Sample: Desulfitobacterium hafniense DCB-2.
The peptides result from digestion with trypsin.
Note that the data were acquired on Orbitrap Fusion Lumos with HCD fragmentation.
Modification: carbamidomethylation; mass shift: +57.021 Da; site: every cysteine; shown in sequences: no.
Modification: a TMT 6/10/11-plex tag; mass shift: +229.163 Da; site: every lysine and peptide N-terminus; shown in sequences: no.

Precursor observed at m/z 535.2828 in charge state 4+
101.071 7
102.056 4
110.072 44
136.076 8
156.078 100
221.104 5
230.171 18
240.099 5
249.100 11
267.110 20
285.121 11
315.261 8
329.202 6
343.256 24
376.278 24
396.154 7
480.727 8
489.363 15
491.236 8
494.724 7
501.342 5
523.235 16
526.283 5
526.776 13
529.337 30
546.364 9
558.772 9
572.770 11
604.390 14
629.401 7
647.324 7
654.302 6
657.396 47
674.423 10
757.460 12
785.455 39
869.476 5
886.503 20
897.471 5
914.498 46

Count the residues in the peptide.
Residues: 15.

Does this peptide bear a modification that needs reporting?
Yes. Modification list: oxidation on M5.

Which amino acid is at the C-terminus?
K = lysine.

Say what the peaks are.
mz,ion
376.278,y1 +K
489.363,y2 +I
604.390,y3 +D
647.324,b4
494.724,b7++ +M(ox)GH
523.235,b8++ +G
572.770,b9++ +V
654.302,b10++ +Y
101.071,immonium Q
110.072,immonium H
136.076,immonium Y
230.171,cleaved tag

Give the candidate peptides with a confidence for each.
SSQDM(ox)GHGVYQVDIK 99%

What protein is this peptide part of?
Chemotaxis protein CheA (Dhaf_4155, B8FTS1), residues 175 to 189.

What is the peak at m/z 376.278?
Ion y1 is the peak at m/z 376.278: the last residue (K), charge 1+.

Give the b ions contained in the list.
b4, b7, b8, b9 and b10.